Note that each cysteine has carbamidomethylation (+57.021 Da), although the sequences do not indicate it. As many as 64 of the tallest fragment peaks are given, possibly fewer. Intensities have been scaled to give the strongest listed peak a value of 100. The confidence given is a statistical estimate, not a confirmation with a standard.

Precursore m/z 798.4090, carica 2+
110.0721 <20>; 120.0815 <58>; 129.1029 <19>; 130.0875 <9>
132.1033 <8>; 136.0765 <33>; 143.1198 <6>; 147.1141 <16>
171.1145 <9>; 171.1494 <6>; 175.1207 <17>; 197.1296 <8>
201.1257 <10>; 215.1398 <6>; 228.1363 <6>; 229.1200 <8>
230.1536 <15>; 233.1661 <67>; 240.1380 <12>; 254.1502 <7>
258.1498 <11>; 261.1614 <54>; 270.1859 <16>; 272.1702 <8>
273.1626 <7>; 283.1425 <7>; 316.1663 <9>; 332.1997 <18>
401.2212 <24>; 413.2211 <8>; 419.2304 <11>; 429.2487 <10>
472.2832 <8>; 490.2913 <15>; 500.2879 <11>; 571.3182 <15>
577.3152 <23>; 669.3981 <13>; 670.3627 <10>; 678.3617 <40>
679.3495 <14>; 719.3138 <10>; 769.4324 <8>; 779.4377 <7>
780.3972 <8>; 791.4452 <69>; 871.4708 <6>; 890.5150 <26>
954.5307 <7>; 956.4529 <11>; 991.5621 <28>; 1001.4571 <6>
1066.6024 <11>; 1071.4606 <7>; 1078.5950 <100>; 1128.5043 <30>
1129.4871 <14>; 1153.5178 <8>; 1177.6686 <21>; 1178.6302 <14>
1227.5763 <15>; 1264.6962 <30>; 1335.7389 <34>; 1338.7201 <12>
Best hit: IGVVVGN[Deamidated]CFGFVGNR
Chance of being right: 70%
Marked peaks: 120.0815 Imm-F, 1128.5043 y10, 175.1207 y1, 270.1859 b3, 1227.5763 y11, 956.4529 y8, 171.1145 b2, 143.1198 a2

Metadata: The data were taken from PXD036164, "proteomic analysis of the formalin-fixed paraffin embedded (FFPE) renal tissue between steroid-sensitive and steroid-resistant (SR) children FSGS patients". Taxon: Homo sapiens. Sample conditions: material: kidney biopsy, formalin-fixed paraffin-embedded; clinical group: focal segmental glomerulosclerosis (children). Proteins were proteolysed with trypsin. Spectra were acquired by HCD fragmentation; the instrument was Q Exactive HF.